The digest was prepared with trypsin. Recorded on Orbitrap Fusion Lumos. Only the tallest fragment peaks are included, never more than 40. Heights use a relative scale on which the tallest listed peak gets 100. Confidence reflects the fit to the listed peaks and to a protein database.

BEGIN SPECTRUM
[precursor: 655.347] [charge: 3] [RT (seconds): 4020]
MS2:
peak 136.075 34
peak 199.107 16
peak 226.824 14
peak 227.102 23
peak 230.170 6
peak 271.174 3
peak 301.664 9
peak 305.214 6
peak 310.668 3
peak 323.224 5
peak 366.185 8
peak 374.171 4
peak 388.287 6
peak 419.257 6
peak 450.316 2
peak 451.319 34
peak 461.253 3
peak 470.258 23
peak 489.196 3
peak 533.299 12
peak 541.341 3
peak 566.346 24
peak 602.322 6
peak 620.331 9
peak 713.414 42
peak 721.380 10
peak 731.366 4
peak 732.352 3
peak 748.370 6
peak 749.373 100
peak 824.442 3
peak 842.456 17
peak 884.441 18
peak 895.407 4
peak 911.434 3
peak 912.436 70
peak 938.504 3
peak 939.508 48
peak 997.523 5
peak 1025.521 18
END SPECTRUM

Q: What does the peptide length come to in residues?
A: The peptide has 11 residues.

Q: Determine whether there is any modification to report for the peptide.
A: Yes, list a TMTpro tag on the N-terminus and a TMTpro tag on K11.

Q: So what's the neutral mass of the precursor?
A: (m/z − 1.00728) × 3 = 1963.019 Da.

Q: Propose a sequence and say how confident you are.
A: [TMTpro]-NNSEYIPEFDK[TMTpro], 0.99

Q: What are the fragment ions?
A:
imm Y: 136.075
int PE-28: 199.107
int PE: 227.102
cleaved tag: 305.214
int PEF: 374.171
b1: 419.257
y1: 451.319
y5-18^2: 461.253
y5^2: 470.258
int PEFD: 489.196
b2: 533.299
y2: 566.346
b3-18: 602.322
b3: 620.331
y3: 713.414
a4: 721.380
b4-18: 731.366
b4-17: 732.352
b4: 749.373
y4-18: 824.442
y4: 842.456
a5: 884.441
b5-17: 895.407
b5: 912.436
y5: 939.508
a6: 997.523
b6: 1025.521

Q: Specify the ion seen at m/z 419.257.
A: mz=419.257; ion=b1; description=the first residue (N), charge 1+

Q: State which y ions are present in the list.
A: y1, y2, y3, y4 and y5.